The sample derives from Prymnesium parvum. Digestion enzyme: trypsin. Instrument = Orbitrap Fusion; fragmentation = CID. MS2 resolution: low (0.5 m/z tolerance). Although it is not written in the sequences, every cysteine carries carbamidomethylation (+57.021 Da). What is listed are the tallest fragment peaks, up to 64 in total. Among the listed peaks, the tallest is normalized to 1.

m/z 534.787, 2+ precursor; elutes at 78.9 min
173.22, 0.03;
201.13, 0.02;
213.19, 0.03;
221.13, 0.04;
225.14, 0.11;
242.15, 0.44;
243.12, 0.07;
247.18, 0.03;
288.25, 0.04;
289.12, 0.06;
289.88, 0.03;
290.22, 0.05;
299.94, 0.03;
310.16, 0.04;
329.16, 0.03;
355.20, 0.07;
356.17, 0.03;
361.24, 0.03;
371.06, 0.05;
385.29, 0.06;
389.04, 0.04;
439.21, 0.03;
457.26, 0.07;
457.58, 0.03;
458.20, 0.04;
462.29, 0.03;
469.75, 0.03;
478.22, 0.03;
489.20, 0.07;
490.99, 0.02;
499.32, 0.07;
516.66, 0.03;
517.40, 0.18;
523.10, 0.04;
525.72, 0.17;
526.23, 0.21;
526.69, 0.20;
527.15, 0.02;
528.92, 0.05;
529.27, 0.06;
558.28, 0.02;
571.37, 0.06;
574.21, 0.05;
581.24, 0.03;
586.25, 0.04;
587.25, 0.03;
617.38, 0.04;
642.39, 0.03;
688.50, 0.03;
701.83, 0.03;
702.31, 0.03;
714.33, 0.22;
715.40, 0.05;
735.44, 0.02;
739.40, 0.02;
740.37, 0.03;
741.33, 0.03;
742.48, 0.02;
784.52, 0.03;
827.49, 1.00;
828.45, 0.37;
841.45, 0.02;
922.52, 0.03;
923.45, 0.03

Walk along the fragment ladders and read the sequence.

Precursor m/z 534.787, charge 2+, neutral mass 1067.559 Da.

Stepping through the y ions from the C-terminus, beginning from water plus a proton (19.018):
y2 310.16: +291.14 = a gap that may be C(+57.02) + M, or K/Q + Y (this step gives no order)
y3 457.26: +147.10 = F
y4 586.25: +128.99 = E
y5 714.33: +128.08 = K/Q
y6 827.49: +113.16 = L/I
MH+ minus the last y ion: 241.08 = a gap that may be K/Q + L/I (this step gives no order)

b series, N-terminal residue first, counted from a proton (1.007):
b2 242.15: +241.14 = a gap that may be K/Q + L/I (this step gives no order)
b3 355.20: +113.05 = L/I
b? 922.52: +567.32 = a gap (residues unknown)
MH+ minus water minus the last b ion: 128.04 = K/Q

Between the cleavages of b 922.52 and y 310.16, by the precursor mass: 163.11 = Y

That gives [gap 241.14]L(K/Q)EFY(K/Q); these steps do not settle the rest. Any L could be I.

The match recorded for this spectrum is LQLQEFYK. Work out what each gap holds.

LQ accounts for the 241.14 gap (calc. 241.143).
Calculated mass 1067.565 Da; observed 1067.559 Da.

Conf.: 99%
Fragment annotation:
- 310.16: y2+
- 457.26: y3+
- 586.25: y4+
- 714.33: y5+
- 827.49: y6+
- 242.15: b2+
- 355.20: b3+
- 922.52: b7+
- 439.21: y3-H2O+
- 225.14: b2-NH3+
- 741.33: b6-H2O+
- 525.72: prec-H2O++
- 526.69: prec-NH3++
- 715.40: y5+ isotope
- 828.45: y6+ isotope